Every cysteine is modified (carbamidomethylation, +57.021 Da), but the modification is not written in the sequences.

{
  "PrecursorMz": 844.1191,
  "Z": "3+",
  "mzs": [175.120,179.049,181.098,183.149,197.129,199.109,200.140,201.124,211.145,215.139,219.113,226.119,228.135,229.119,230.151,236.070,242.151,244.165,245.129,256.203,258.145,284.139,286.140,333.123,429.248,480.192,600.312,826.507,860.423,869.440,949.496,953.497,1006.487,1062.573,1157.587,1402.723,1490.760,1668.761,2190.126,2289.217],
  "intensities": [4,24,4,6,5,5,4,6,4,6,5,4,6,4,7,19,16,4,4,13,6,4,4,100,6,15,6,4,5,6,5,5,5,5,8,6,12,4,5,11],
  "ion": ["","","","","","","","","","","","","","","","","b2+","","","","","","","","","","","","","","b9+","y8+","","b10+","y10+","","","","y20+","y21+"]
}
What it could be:
#1 LQVGEVVTTIPTIGFNVETVTYK + a sodium ion in place of a proton (+21.982 Da) (site open), 40%
#2 another sequence or form, 60%
Observed mass: 2529.335 Da

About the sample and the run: Source organism: Mus musculus. Sample details: strain: NOD; material: pancreatic islets. Peptides were generated by digestion with trypsin. The peptides were measured on timsTOF. Fragment peaks have been charge-reduced to 1+ wherever their charge could be determined.